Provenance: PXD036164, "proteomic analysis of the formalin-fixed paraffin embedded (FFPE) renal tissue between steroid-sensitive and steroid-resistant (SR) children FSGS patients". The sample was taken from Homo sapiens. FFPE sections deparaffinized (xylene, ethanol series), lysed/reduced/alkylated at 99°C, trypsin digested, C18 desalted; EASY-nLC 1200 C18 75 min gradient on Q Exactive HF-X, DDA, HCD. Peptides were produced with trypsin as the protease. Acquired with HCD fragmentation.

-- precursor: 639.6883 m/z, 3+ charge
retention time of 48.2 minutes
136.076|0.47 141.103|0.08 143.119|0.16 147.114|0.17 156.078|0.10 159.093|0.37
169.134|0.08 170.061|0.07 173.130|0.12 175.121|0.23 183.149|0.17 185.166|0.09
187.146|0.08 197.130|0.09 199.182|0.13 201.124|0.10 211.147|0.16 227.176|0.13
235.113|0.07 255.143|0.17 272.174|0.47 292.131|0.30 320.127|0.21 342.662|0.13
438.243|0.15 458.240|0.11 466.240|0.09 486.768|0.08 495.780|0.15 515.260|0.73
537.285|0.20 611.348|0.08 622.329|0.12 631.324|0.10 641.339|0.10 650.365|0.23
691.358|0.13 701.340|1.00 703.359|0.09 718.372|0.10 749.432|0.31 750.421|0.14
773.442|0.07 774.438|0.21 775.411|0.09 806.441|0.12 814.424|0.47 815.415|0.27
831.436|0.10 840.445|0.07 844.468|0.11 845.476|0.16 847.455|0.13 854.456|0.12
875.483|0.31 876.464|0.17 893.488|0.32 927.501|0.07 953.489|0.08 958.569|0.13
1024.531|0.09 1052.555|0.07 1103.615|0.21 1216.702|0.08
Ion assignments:
- 159.093: imm. W
- 173.130: internal-SL-CO
- 175.121: y1
- 183.149: internal-PI-CO
- 199.182: internal-II-CO
- 201.124: internal-SL
- 211.147: internal-PI
- 227.176: internal-II
- 255.143: y2-NH3
- 272.174: y2
- 342.662: y6-NH3²⁺
- 438.243: b9-H2O²⁺
- 458.240: y4
- 466.240: b4
- 486.768: b10-H2O²⁺
- 495.780: b10²⁺
- 515.260: y5
- 537.285: b5
- 650.365: b6
- 701.340: y6
- 749.432: b7
- 806.441: b8
- 814.424: y7
- 875.483: b9-H2O
- 893.488: b9
- 927.501: y8
- 1103.615: b11
- 1216.702: b12
Top candidate: ASLH(+57.02)ALVGSPIIWGGEPR
Posterior probability: 0.60
Not ruled out: (+57.02)-ASLHALVGSPIIWGGEPR (0.10)
Neutral mass: 1916.043 Da